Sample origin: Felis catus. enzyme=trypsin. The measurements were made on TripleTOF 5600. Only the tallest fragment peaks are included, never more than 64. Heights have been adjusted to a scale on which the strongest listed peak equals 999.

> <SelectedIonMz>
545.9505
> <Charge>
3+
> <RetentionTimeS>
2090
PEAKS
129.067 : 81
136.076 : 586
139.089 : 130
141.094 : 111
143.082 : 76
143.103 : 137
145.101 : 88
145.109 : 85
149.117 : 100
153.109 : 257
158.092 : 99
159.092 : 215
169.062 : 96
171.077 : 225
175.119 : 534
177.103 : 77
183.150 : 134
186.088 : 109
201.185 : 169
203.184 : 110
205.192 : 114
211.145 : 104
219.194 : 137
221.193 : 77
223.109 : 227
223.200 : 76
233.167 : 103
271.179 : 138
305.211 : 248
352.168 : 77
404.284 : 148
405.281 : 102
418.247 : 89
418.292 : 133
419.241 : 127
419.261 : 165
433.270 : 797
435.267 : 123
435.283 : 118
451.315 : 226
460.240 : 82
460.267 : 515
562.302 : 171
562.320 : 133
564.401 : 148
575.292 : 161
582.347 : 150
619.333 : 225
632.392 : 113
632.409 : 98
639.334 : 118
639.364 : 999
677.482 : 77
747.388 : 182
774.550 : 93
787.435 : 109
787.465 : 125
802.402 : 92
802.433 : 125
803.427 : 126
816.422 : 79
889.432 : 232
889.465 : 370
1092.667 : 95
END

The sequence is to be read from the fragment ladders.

A precursor at m/z 545.9505 with charge 3+ means a neutral mass of 1634.830 Da.

y series, reading in from the C-terminus, initial value water plus a proton (19.018):
y1 175.119: +156.101 = R
y3 435.267: +260.148 = possibly F + L/I
y4 582.347: +147.080 = F
y5 639.364: +57.017 = G
y6 802.433: +163.069 = Y
y7 889.465: +87.032 = S
Final y -> MH+: 746.37 = a stretch that the mass alone does not identify

The b ladder begins at 1.007 (a proton) and is read from the N-terminus:
b1 433.270: +432.263 = Q with the terminal +304.21
b2 562.320: +129.050 = E
b3 619.333: +57.013 = G
b4 747.388: +128.055 = Q

Putting the steps together: (itraq8)-QEGQSYGF[260.148 Da]R. This is not a full sequence.

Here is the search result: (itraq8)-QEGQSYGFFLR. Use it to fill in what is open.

260.148: FL, 260.152 by calculation
Calculated mass 1634.836 Da; observed 1634.830 Da.

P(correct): 99%
Identified fragments: 175.119 is y1, 435.267 is y3, 582.347 is y4, 639.364 is y5, 802.433 is y6, 889.465 is y7, 433.270 is b1, 562.320 is b2, 619.333 is b3, 747.388 is b4, 158.092 is y1-NH3, 271.179 is y2-NH3, 418.247 is y3-NH3, 816.422 is b5-H2O, 405.281 is a1, 186.088 is int GQ, 352.168 is int GFF, 136.076 is immonium Y